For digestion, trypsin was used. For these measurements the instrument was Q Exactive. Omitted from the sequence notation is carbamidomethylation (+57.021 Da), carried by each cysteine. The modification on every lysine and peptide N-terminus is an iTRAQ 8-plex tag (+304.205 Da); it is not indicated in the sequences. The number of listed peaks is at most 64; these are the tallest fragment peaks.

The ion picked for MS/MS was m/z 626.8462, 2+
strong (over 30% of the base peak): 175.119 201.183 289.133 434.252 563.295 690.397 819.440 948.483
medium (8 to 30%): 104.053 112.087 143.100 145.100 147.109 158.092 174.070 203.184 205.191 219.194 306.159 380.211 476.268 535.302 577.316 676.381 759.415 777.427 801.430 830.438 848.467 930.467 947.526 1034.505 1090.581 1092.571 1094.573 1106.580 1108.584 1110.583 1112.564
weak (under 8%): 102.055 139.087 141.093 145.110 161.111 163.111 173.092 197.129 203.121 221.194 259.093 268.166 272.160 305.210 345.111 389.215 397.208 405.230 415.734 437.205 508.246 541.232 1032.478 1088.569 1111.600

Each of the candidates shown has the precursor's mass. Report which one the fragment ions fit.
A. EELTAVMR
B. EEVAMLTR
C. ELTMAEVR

Best fit: A
The matched b and y ions number 13 for A, 5 for B and 3 for C.

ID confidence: near certain, 99%
Fragment annotation:
| m/z | ion |
|---|---|
| 175.12 | y1 |
| 306.16 | y2 |
| 405.23 | y3 |
| 476.27 | y4 |
| 577.32 | y5 |
| 690.40 | y6 |
| 819.44 | y7 |
| 434.25 | b1 |
| 563.30 | b2 |
| 676.38 | b3 |
| 777.43 | b4 |
| 848.47 | b5 |
| 947.53 | b6 |
| 158.09 | y1-NH3 |
| 289.13 | y2-NH3 |
| 801.43 | y7-H2O |
| 759.42 | b4-H2O |
| 535.30 | a2 |
| 173.09 | int TA |
| 272.16 | int TAV |
| 102.06 | imm. E |
| 104.05 | imm. M |
| 112.09 | imm. R-NH3 |
| 305.21 | intact tag |